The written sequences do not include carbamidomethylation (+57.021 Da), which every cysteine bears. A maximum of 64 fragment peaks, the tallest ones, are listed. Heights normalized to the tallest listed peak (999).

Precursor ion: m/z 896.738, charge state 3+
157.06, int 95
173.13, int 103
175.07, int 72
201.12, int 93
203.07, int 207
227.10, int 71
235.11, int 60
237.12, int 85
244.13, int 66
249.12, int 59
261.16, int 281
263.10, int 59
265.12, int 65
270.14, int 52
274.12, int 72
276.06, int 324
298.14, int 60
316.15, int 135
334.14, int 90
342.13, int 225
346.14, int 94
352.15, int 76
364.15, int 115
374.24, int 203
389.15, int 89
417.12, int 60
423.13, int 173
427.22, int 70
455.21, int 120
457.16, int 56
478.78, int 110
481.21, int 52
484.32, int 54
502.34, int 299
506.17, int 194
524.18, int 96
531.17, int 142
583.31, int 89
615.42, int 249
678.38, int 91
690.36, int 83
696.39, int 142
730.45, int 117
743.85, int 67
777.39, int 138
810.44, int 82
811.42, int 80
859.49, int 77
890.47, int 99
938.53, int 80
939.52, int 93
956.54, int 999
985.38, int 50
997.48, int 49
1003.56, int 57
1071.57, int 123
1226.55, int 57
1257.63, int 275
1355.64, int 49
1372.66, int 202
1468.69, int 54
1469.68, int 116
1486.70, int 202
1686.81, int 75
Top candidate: SDICDFTYSINN(+0.98)GEDPEDIKINK
P(correct): 98%
Competing matches: none close
Mods: deamidation on N12
Formula: C114H174N28O45S
Calculated mass: 2687.1909 Da
Explained intensity: 83%
Protein match: YD repeat protein (Fjoh_0606, A5FMC0)
Protein positions: 3079-3101
Organism: Flavobacterium johnsoniae
Measured neutral mass: 2687.192 Da
Peak identities:
261.16,y2
374.24,y3
502.34,y4
615.42,y5
730.45,y6
859.49,y7
956.54,y8
478.78,y8 2+
1071.57,y9
1257.63,y11
1372.66,y12
1486.70,y13
743.85,y13 2+
1686.81,y15
203.07,b2
316.15,b3
244.13,y2-NH3
484.32,y4-H2O
938.53,y8-H2O
939.52,y8-NH3
1355.64,y12-NH3
1468.69,y13-H2O
1469.68,y13-NH3
298.14,b3-H2O
175.07,a2
173.13,int SI-CO
201.12,int SI
227.10,int PE
235.11,int DF-CO
237.12,int TY-CO
249.12,int FT
263.10,int DF
265.12,int TY
274.12,int IC
276.06,int CD
334.14,int TYS-H2O
342.13,int EDP
346.14,int DFT-H2O
352.15,int TYS
364.15,int DFT
389.15,int DIC
417.12,int N(+0.98)GED
423.13,int CDF
455.21,int PEDI
457.16,int DPED
524.18,int CDFT
583.31,int PEDIK
696.39,int PEDIKI

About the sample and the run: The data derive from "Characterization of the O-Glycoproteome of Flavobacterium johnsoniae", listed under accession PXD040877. The sample is from Flavobacterium johnsoniae UW101. Experimental condition: strain: UW101; extract: SDS-PAGE gel bands, trypsin digest. The protease here was trypsin. Instrument used: Orbitrap Fusion Lumos.